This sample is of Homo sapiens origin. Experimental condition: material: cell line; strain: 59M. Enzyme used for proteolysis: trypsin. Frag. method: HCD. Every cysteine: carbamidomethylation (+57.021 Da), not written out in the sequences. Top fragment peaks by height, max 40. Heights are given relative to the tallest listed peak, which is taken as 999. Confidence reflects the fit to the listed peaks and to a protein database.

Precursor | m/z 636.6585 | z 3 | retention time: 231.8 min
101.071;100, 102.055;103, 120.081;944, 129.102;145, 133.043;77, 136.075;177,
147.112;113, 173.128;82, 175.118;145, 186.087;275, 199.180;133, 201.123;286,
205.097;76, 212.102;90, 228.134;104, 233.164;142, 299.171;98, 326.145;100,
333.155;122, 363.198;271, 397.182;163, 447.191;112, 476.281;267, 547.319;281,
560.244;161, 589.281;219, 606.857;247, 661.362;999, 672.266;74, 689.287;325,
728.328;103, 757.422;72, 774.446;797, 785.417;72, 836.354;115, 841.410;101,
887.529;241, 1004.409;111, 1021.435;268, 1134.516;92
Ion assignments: [(175.12, "y1 +R"), (363.20, "y3 +ST"), (476.28, "y4 +L"), (547.32, "y5 +A"), (661.36, "y6 +N"), (774.45, "y7 +I"), (887.53, "y8 +I"), (212.10, "b2 +PN"), (326.15, "b3 +N"), (397.18, "b4 +A"), (560.24, "b5 +Y"), (689.29, "b6 +E"), (836.35, "b7 +F"), (1021.44, "b9 +GQ"), (1134.52, "b10 +I"), (757.42, "y7-NH3"), (672.27, "b6-NH3"), (1004.41, "b9-NH3"), (173.13, "LS-CO internal"), (186.09, "NA internal"), (201.12, "LS internal"), (205.10, "FG internal"), (228.13, "IN internal"), (299.17, "GQI internal"), (333.16, "FGQ internal"), (101.07, "Imm-Q"), (102.06, "Imm-E"), (120.08, "Imm-F"), (136.08, "Imm-Y")]
Top hit: PNNAYEFGQIINALSTR 99%
Chemical formula: C84H130N24O27
Theoretical neutral mass: 1906.9537 Da
Cleavages seen: 13 of 16
Protein's organism: Homo sapiens
Neutral mass: 1906.954 Da
Stretches of unproven order: P1-N2, G8-Q9, S15-T16